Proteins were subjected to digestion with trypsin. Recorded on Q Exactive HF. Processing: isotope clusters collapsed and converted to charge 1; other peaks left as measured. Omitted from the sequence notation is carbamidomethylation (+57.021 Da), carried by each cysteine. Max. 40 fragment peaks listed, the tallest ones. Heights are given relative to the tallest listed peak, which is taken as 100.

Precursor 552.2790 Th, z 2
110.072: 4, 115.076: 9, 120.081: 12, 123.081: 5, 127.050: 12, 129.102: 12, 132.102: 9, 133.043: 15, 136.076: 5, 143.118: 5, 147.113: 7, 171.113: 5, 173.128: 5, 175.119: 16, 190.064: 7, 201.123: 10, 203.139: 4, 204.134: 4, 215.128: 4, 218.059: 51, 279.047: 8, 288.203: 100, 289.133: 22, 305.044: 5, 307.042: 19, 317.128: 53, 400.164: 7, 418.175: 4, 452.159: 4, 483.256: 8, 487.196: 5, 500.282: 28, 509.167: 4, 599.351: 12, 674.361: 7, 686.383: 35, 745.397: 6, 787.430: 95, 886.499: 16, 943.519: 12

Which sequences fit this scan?
CGVTSVPDIR
Estimated confidence: 99%

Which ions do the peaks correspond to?
288.20 [y2]; 787.43 [y7]; 317.13 [b3]; 218.06 [b2]; 686.38 [y6]; 500.28 [y4]; 289.13 [a3]; 175.12 [y1]; 886.50 [y8]; 133.04 [a1]; 943.52 [y9]; 599.35 [y5]; 201.12 [int. VT]; 483.26 [y4-NH3]; 190.06 [a2]; 400.16 [b4-H2O]; 173.13 [int. VT-CO]; 487.20 [b5-H2O]; 418.18 [b4]

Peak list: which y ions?
y1, y2, y4, y5, y6, y7, y8 and y9.

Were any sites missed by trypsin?
No missed cleavages.

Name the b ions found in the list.
b2, b3 and b4.